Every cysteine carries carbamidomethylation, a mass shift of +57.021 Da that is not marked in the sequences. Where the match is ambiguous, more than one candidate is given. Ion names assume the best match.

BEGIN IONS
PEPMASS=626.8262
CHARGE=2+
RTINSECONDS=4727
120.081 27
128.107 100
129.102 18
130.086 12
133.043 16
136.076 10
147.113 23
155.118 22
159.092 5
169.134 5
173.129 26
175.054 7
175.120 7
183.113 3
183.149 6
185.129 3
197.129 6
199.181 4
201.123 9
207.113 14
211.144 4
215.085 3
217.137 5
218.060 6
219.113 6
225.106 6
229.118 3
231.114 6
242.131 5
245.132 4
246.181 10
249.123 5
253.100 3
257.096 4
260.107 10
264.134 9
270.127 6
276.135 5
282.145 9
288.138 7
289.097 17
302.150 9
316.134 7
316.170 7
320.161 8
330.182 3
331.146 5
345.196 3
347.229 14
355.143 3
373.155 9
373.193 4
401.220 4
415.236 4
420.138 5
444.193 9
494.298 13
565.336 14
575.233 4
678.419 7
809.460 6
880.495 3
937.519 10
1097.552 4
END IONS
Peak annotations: 120.081 = Imm-F | 128.107 = a1 | 129.102 = y1-H2O | 130.086 = y1-NH3 | 133.043 = Imm-C(cam) | 147.113 = y1 | 173.129 = int(TV-CO) | 183.113 = int(TV-H2O) | 185.129 = int(IA) | 201.123 = int(TV) | 217.137 = int(MI-CO) | 218.060 = int(CG) | 219.113 = int(AF) | 231.114 = int(FT-H2O) | 245.132 = int(MI) | 246.181 = y2 | 249.123 = int(FT) | 260.107 = int(GAM) | 288.138 = a2 | 289.097 = int(CGA) | 302.150 = int(AFT-H2O) | 316.134 = b2 | 316.170 = int(AMI) | 320.161 = int(AFT) | 347.229 = y3 | 355.143 = b3-H2O | 373.155 = b3 | 373.193 = int(GAMI) | 420.138 = int(CGAM) | 444.193 = b4 | 494.298 = y4 | 565.336 = y5 | 575.233 = b5 | 678.419 = y6 | 809.460 = y7 | 880.495 = y8 | 937.519 = y9 | 1097.552 = y10
Suggested sequence: [Acetyl]-LCGAMIAFTVK [90%]
Modifications: acetylation on the N-terminus | Molecular formula: C56H93N13O15S2 | Precursor error: +1.8 ppm | Cleavages seen: 10 of 10 | Source protein: L-methionine gamma-lyase (megL, Q73KL7) | Position in protein: 311-321 | Species: Treponema denticola | Residues whose order the peaks leave open: none

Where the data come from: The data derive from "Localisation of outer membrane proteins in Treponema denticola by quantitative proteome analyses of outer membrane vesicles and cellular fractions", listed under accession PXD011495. Species: Treponema denticola ATCC 35405. Peptides were produced with trypsin as the protease. Data were collected with HCD fragmentation on Q Exactive.